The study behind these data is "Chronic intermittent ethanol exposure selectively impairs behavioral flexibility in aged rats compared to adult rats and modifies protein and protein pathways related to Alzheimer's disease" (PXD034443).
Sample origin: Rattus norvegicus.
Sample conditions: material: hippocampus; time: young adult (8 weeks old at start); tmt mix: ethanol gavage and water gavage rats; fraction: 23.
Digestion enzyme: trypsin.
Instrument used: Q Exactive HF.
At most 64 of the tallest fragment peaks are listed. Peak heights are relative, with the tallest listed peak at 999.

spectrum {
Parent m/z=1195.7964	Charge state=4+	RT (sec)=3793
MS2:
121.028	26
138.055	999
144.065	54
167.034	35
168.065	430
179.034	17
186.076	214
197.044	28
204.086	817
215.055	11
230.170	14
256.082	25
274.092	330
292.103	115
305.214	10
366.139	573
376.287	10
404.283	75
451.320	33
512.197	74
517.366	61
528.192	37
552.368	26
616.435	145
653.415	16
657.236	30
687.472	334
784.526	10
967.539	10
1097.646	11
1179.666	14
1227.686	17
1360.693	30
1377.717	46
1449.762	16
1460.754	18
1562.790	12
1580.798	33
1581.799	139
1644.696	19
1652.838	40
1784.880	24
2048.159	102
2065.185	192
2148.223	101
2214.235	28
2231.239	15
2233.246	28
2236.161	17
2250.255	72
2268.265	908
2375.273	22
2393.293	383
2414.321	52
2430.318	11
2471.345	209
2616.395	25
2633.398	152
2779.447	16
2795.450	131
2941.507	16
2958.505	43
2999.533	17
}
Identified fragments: nothing assigned
Best match: unidentified
Neutral mass: 4779.156 Da